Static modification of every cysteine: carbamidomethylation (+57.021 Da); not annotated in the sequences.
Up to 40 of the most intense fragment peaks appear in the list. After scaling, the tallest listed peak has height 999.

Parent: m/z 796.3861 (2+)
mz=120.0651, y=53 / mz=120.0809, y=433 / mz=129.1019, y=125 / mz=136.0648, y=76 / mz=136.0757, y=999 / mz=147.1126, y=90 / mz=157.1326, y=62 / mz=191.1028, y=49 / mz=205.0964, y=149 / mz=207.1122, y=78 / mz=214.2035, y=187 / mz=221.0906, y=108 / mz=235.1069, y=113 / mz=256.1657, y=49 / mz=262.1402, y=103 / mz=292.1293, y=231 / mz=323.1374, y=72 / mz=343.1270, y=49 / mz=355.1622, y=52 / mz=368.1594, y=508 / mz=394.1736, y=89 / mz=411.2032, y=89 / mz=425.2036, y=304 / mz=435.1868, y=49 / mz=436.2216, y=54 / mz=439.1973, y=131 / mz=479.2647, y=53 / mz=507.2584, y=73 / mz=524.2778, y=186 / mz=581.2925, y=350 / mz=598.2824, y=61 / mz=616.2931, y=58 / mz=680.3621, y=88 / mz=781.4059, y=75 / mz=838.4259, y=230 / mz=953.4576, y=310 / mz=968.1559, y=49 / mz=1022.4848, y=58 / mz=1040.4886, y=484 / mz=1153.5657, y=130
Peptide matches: {"FGYALSN[Deamidated]GTVGVYDK": "99%"}
Mods: deamidation on N7; Elemental formula: C73H106N16O24; Cleavages seen: 13 of 14; Precursor neutral mass: 1590.758 Da
Ion assignments:
F immonium: 120.0809
y1-H2O: 129.1019
Y immonium: 136.0757
y1: 147.1126
b2: 205.0964
int YA-CO: 207.1122
int GY: 221.0906
int YA: 235.1069
int VGV: 256.1657
y2: 262.1402
int GYA: 292.1293
b3: 368.1594
y8-NH3(2+): 411.2032
y3: 425.2036
int GVYD: 435.1868
b4: 439.1973
y4: 524.2778
y5: 581.2925
y6: 680.3621
y7: 781.4059
y8: 838.4259
y9: 953.4576
y10-H2O: 1022.4848
y10: 1040.4886
y11: 1153.5657

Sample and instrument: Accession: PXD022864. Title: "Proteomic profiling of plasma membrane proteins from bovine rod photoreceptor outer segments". Organisms in this study: Bos taurus and Mus musculus. Sample conditions: material: retina serial section; section number: 2. Digestion enzyme: trypsin. Mass spectrometer Q Exactive HF, fragmentation HCD.